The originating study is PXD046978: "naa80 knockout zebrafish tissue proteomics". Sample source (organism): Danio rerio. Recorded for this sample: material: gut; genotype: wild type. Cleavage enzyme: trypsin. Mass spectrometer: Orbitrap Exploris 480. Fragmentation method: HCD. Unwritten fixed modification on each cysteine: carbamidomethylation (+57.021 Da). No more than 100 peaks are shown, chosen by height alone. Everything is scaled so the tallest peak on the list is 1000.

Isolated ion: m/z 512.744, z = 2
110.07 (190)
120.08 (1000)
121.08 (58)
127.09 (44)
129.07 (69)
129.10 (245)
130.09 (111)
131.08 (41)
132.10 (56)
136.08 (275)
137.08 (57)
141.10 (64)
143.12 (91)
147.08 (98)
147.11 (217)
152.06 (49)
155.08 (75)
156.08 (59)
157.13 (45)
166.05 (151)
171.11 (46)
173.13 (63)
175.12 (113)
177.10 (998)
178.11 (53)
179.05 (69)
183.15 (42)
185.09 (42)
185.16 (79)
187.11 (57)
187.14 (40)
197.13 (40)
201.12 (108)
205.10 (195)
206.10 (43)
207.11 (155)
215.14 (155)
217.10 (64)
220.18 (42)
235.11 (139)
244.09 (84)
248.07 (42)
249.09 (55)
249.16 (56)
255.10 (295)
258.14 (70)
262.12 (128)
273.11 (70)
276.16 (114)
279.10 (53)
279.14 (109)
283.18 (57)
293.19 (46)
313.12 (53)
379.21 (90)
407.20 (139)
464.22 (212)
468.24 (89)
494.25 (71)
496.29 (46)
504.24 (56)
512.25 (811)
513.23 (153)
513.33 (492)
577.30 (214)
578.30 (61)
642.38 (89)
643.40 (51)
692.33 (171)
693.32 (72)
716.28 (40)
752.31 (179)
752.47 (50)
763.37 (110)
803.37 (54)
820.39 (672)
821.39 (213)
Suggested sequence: GFGADIGMEK (0.99)
Modifications: none; Monoisotopic mass: 1023.4695 Da; Explained intensity: 47%; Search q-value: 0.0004; Order not fixed by the main ion series: G1-F2, G7-M8
Identified fragments: 120.08 is immonium F, 121.08 is immonium F isotope, 129.07 is internal-GA, 129.10 is y1-H2O+, 130.09 is y1-NH3+, 143.12 is internal-IG-CO, 147.11 is y1+, 171.11 is internal-IG, 177.10 is a2+, 178.11 is a2+ isotope, 205.10 is b2+, 206.10 is b2+ isotope, 244.09 is internal-GAD, 258.14 is y2-H2O+, 262.12 is b3+, 276.16 is y2+, 464.22 is y4+, 577.30 is y5+, 578.30 is y5+ isotope, 692.33 is y6+, 763.37 is y7+, 820.39 is y8+, 821.39 is y8+ isotope